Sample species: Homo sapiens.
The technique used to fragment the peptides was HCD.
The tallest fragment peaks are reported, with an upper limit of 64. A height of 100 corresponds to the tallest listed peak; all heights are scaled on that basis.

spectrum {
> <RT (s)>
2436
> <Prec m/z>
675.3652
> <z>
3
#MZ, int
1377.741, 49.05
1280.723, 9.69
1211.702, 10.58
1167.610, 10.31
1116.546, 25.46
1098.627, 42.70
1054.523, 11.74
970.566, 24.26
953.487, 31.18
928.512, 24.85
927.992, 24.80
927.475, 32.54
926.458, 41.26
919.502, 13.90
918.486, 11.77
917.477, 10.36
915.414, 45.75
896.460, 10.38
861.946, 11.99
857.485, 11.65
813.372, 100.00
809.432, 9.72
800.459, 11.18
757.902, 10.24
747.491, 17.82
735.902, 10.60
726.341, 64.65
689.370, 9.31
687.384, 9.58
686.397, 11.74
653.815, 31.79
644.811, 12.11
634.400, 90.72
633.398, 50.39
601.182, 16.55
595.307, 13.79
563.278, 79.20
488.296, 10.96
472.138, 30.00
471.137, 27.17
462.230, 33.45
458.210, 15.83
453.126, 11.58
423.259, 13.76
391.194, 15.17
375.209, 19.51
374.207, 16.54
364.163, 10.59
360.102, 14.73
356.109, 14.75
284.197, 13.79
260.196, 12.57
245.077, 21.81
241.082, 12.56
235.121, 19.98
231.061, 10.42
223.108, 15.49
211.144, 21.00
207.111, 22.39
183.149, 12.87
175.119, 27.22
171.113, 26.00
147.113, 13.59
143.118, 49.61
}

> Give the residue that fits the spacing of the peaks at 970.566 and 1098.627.
Measured gap 128.061 versus residue mass 128.059: a match to glutamine (Q).

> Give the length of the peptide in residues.
Length: 18 residues.

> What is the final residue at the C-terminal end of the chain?
R, that is, arginine.

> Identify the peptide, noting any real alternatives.
(ac)-GLLSPHPLLQLSYTATDR
Confidence: 99%

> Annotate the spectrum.
y1 at 175.119, y4-NH3^2 at 223.108, y3 at 391.194, y4 at 462.230, y5 at 563.278, internal PHPLLQ at 686.397, y12^2 at 689.370, y6 at 726.341, y13^2 at 757.902, y7 at 813.372, b8 at 857.485, y8 at 926.458, b9 at 970.566, y9 at 1054.523, b10 at 1098.627, y10 at 1167.610, b11 at 1211.702, b12-H2O at 1280.723, y12 at 1377.741
Likely interfering peptide: SFYGSTLFLC(cam)R [z=2] - y6 at 809.432, y7 at 896.460, y8 at 953.487, y9 at 1116.546